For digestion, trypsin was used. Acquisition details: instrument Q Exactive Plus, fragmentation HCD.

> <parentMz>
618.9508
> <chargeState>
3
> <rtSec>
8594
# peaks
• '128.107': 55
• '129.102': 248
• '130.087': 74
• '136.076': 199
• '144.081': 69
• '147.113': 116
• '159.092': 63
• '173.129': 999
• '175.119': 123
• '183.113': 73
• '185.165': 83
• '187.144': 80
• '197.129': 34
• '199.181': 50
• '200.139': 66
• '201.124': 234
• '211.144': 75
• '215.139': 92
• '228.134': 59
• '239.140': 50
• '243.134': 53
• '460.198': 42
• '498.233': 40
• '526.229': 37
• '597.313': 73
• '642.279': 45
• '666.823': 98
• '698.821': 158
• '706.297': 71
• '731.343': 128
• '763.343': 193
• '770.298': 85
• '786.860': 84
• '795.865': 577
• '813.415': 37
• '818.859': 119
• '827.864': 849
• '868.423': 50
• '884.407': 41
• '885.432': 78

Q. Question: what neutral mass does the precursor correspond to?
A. 1853.831 Da, obtained as 3 × (m/z − 1.00728).

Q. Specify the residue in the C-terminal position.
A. Arginine, R.

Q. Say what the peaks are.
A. 175.12 y1 +R, 460.20 y3 +C[Nethylmaleimide]G, 770.30 y5 +YM[Oxidation], 642.28 y9++, 698.82 y10++ +L, 763.34 y11++ +E, 827.86 y12++ +E, 884.41 y13++ +L, 201.12 b2 +SL, 706.30 y5-CH4SO, 666.82 y10-CH4SO++, 731.34 y11-CH4SO++, 795.87 y12-CH4SO++, 818.86 y12-H2O++, 183.11 b2-H2O, 173.13 a2, 215.14 int. LE-CO, 243.13 int. LE, 136.08 Imm-Y

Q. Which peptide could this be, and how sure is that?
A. SLEELRLEDYM[Oxidation]C[Nethylmaleimide]GR
Confidence in the match: very high, 99%
Close rivals: -

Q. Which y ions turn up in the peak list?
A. y1, y3, y5, y9, y10, y11, y12 and y13.

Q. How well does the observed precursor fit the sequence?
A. Calculation gives m/z 618.9502, hence an error of +1.0 ppm.

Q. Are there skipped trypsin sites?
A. It contains 1, located after R6.

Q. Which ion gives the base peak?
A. That peak, m/z 173.129, is a2: the first 2 residues (SL), charge 1+, minus CO.